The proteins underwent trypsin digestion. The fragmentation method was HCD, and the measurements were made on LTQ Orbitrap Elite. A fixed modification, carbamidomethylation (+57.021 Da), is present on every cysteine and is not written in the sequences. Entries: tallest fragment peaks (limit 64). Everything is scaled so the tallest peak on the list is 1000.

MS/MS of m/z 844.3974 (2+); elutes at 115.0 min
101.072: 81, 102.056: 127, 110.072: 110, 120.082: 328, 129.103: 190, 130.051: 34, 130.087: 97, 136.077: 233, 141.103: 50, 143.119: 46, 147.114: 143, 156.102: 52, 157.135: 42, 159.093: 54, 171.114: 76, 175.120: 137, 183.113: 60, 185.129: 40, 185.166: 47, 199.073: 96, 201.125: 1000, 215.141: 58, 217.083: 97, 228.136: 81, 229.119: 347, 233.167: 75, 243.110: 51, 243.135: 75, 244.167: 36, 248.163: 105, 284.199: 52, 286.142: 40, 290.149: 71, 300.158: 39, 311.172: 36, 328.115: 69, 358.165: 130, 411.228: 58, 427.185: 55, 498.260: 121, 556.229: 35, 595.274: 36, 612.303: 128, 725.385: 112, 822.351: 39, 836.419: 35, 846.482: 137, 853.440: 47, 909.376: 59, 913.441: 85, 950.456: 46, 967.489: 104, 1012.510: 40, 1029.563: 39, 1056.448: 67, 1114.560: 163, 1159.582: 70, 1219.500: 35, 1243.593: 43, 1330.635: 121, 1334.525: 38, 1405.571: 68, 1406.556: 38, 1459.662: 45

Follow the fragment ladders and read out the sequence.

Precursor: m/z 844.3974; charge: 2+; neutral mass: 1686.780 Da.

y fragments, read from the C-terminus, starting with one water and one proton (19.018):
y1 147.114: +128.096 = K
y2 248.163: +101.049 = T
y3 411.228: +163.065 = Y
y4 498.260: +87.032 = S
y5 612.303: +114.043 = N
y6 725.385: +113.082 = L/I
y7 853.440: +128.055 = Q
y8 967.489: +114.049 = N
y9 1114.560: +147.071 = F
y10 1243.593: +129.033 = E
y11 1330.635: +87.042 = S
y12 1459.662: +129.027 = E
From the last y ion up to MH+: 228.13 = tentatively D + L/I, or E + V, order unknown

For the b series, read from the N-terminus and start from a proton (1.007):
b2 229.119: +228.112 = tentatively D + L/I, or E + V, or M + P, order unknown
b3 358.165: +129.046 = E

Reading, N- to C-terminus: [228.112]ESEFNQLNSYTK (unresolved stretches are given as masses). L = Leu or Ile.

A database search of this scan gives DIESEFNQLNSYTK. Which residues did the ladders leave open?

Gap 228.112 -> DI (228.111)
Its calculated mass is 1686.774 Da, and the precursor gives 1686.780.

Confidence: 0.99
Assigned peaks: immonium Q (101.072), immonium E (102.056), immonium F (120.082), y(1)-H2O (129.103), y(1)-NH3 (130.087), immonium Y (136.077), y(1) (147.114), internal-ES-H2O (199.073), a(2) (201.125), internal-IE-CO (215.141), internal-ES (217.083), internal-LN (228.136), b(2) (229.119), internal-NQ (243.110), internal-IE (243.135), y(2) (248.163), b(3) (358.165), y(3) (411.228), b(4)-H2O (427.185), y(4) (498.260), b(5)-H2O (556.229), y(5)-NH3 (595.274), y(5) (612.303), y(6) (725.385), y(7)-NH3 (836.419), y(7) (853.440), y(8)-NH3 (950.456), y(8) (967.489), y(9) (1114.560), y(10) (1243.593), y(11) (1330.635), y(12) (1459.662)